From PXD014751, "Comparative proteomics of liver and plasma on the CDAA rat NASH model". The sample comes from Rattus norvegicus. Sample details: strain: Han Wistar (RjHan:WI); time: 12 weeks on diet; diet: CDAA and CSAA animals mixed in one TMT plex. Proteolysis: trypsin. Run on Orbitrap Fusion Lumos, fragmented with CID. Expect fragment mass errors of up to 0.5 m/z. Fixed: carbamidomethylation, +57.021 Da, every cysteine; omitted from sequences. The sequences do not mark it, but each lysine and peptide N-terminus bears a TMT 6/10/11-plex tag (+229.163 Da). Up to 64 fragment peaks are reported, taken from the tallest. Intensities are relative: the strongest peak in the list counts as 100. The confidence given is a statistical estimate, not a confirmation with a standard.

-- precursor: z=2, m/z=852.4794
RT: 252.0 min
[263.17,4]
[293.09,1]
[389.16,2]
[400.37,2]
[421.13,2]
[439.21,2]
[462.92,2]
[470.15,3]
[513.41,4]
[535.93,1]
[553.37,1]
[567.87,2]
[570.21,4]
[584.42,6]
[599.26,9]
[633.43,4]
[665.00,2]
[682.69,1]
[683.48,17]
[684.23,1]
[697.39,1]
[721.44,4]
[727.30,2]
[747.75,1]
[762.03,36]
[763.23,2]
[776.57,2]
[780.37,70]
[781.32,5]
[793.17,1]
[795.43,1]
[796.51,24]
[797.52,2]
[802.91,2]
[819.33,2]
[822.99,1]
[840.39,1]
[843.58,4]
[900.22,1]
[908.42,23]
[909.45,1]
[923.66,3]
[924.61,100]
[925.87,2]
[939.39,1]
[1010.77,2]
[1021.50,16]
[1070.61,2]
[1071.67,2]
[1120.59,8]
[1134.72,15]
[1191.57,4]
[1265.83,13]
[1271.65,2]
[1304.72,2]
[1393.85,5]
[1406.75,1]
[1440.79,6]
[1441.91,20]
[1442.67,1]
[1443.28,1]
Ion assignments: y3 +QEY at 439.21, y4 +M at 570.21, y6 +PI at 780.37, y7 +Q at 908.42, y8 +L at 1021.50, y9 +V at 1120.59, y10 +A at 1191.57, b3 +GII at 513.41, b4 +A at 584.42, b5 +V at 683.48, b6 +L at 796.51, b7 +Q at 924.61, b9 +PI at 1134.72, b10 +M at 1265.83, b11 +Q at 1393.85, precursor-H2O^2 at 843.58, y6 isotope at 781.32, b6 isotope at 797.52, y7 isotope at 909.45
Candidates:
1. GIIAVLQPIMQEY - almost certain
Mods: only the fixed ones
Elemental formula: C76[13C]4H131N16[15N]O21S
Precursor neutral mass: 1702.944 Da
Cleavage: one end was not made by the enzyme